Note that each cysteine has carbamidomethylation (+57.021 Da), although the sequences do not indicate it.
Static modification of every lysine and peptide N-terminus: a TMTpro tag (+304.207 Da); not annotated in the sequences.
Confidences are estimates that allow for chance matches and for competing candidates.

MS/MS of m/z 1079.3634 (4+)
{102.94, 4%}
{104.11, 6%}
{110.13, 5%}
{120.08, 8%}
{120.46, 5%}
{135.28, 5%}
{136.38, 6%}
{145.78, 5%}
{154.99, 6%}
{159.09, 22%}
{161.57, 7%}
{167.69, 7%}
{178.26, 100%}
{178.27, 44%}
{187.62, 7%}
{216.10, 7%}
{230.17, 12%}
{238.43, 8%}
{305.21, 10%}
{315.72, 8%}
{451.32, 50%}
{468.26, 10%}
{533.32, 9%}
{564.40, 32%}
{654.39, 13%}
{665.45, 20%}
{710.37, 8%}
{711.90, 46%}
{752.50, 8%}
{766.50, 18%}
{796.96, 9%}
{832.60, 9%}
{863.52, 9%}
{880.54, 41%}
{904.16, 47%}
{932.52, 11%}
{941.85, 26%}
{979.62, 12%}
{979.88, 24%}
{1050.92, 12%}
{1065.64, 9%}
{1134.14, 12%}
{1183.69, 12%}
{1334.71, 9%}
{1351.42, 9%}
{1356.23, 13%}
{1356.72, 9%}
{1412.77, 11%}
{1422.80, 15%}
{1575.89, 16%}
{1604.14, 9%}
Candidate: RYTLNILEDIGGGQKVNDDIIVNWVNTTLK
ID confidence: high, 90%
Formula: C175[13C]21H320N44[15N]6O57; Calculated monoisotopic mass: 4313.4205 Da; Matched intensity: 52%; Cleavages seen: 14 of 29; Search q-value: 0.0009; Observed mass: 4313.424 Da
Matched peaks: y1 451.32, y2 564.40, y3 665.45, y4 766.50, y5 880.54, y6 979.62, b6 1065.64, b6++ 533.32, b8++ 654.39, b9 1422.80, b9++ 711.90, b11++ 796.96, b15++ 1134.14, b16++ 1183.69, b19+++ 904.16, b20+++ 941.85, y5-NH3 863.52, b5-NH3++ 468.26, int(NT) 216.10, Imm-W 159.09, intact tag 305.21

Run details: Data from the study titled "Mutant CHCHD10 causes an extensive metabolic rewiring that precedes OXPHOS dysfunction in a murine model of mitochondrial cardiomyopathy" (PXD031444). The sample was taken from Mus musculus. Experimental condition: material: heart. Peptides were produced with trypsin as the protease. Acquisition: HCD on Orbitrap Fusion Lumos.